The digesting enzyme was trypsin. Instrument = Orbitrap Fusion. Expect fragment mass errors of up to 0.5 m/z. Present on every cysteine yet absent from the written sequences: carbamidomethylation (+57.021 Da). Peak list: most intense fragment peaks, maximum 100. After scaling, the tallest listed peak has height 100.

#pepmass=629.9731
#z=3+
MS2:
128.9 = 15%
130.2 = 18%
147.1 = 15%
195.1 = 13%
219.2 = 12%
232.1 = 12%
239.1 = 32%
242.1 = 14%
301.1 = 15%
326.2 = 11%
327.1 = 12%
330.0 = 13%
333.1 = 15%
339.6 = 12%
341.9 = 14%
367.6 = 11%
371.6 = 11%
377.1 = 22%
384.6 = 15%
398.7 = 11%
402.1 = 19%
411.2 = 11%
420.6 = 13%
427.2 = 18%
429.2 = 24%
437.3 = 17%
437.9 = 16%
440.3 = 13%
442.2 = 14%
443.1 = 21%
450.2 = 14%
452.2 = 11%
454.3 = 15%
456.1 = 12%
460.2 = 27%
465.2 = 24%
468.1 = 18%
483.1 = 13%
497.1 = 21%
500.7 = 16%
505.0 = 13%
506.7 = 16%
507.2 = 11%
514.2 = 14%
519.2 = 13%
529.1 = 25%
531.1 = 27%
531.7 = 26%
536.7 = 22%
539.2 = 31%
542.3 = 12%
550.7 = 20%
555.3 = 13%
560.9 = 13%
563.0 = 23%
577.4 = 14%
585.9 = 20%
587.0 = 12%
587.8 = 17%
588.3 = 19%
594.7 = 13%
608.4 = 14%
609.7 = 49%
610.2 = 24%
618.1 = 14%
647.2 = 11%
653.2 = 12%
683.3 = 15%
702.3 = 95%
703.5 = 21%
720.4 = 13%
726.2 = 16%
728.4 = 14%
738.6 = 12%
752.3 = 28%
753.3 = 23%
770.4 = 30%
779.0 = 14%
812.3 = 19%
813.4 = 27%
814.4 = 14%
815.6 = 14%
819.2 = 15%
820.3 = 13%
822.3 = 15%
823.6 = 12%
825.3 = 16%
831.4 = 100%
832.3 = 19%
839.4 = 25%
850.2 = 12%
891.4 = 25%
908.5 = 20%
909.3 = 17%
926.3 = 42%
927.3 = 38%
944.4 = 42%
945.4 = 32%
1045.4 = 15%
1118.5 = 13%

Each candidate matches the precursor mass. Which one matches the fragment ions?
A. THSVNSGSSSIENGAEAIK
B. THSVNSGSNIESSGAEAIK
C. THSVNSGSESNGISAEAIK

THSVNSGSSSIENGAEAIK, option A. b and y ions matched to peaks: 20 for A, 17 for B and 18 for C.

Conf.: 99%
Identified fragments:
147.1 y1
239.1 b2
242.1 y2-H2O
326.2 b3
429.2 b9++
442.2 y4-H2O
460.2 y4
539.2 b5
588.3 y6
683.3 b7
702.3 y7
703.5 y7 M+1
752.3 b8-H2O
770.4 b8
813.4 y8-H2O
814.4 y8-H2O M+1
825.3 y17++
831.4 y8
832.3 y8 M+1
926.3 b10-H2O
944.4 b10 or y9
1118.5 y11